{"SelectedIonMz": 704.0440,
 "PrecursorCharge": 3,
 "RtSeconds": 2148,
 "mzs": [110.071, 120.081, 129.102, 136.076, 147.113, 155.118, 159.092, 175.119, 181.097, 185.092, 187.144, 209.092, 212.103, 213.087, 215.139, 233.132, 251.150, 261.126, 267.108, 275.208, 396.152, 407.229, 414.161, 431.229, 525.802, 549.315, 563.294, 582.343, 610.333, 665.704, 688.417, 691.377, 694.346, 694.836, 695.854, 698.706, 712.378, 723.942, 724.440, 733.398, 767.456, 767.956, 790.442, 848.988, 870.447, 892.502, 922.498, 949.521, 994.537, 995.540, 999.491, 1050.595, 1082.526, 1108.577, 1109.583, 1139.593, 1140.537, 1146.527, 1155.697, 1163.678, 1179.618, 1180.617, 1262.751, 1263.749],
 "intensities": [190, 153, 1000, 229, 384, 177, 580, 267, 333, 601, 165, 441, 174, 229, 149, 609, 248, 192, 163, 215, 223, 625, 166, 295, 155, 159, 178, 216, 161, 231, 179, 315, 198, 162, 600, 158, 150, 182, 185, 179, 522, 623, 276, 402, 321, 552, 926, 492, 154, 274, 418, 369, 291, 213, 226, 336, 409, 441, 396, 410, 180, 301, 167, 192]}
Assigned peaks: y1 (147.113), y2 (275.208), y8 (922.498), y9 (1050.595), y9²⁺ (525.802), y10 (1163.678), y10²⁺ (582.343), y11 (1262.751), y12²⁺ (688.417), y13²⁺ (723.942), y14²⁺ (767.456), y15²⁺ (848.988), y16²⁺ (892.502), y17²⁺ (949.521), y18³⁺ (665.704), b2 (213.087), b4 (414.161), y1-H2O (129.102), b4-H2O (396.152), a2 (185.092), imm(F) (120.081), imm(Y) (136.076), y13²⁺ M+1 (724.440), y14²⁺ M+1 (767.956), y11 M+1 (1263.749)
Likeliest peptide: DPNSYSALVLKGQFESVKK
Estimated confidence: high, 99%
Modifications: none
Precursor mass error: -0.2 ppm
Bond coverage: 13 of 18
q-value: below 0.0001
Precursor neutral mass: 2109.110 Da
Order not shown by the fragments: G12-V17

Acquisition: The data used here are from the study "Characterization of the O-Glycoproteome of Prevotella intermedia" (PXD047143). The sample comes from Prevotella intermedia ATCC 25611 = DSM 20706. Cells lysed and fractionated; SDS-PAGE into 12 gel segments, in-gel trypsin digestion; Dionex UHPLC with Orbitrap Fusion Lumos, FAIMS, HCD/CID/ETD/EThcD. Sample conditions: strain: ATCC 25611. The proteins had been digested by trypsin. Instrument | Orbitrap Fusion Lumos.